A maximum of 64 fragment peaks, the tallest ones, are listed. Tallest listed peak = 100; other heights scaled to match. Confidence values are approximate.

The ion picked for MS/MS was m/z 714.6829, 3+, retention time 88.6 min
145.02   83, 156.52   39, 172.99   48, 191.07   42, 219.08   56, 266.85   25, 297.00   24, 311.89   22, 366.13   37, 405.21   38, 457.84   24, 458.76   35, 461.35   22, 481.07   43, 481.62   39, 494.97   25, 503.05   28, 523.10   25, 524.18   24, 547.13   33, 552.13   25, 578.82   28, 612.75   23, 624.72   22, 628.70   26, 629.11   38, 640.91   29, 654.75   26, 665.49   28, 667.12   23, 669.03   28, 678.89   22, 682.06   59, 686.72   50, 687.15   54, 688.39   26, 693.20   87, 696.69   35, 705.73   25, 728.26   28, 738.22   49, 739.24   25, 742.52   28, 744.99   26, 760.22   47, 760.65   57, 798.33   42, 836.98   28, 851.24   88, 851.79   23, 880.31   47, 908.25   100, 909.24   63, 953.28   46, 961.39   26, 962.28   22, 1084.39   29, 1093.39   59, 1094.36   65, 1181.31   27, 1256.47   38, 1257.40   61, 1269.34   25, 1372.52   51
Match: FAFEKFPQADSHLTTQM(ox)K (confidence 90%)
PTMs: oxidation on M17
Source protein: Carbamoyl phosphate synthase large chain (carB2, Q0K8Y0)
Location: 369-386
Protein's organism: Cupriavidus necator
Precursor neutral mass: 2141.027 Da
Order taken from the database: F1-A2, E4-K5, P7-D10, S11-T14, T15-K18
Fragment annotation: 523.10 -> y4+, 961.39 -> y8+, 1372.52 -> y12+, 687.15 -> y12++, 760.65 -> y13++, 219.08 -> b2+, 366.13 -> b3+, 191.07 -> a2+

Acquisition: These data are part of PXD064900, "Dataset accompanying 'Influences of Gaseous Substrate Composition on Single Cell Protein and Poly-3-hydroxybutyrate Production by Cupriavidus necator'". Species sampled: Cupriavidus necator H16. Experimental condition: strain: H16 (ATCC 17699); material: cell pellet; medium: defined minimal medium DSM 55 modified. Proteins were proteolysed with trypsin. Data acquired on Orbitrap Fusion Lumos. The fragment scans are low resolution (about ±0.5 m/z).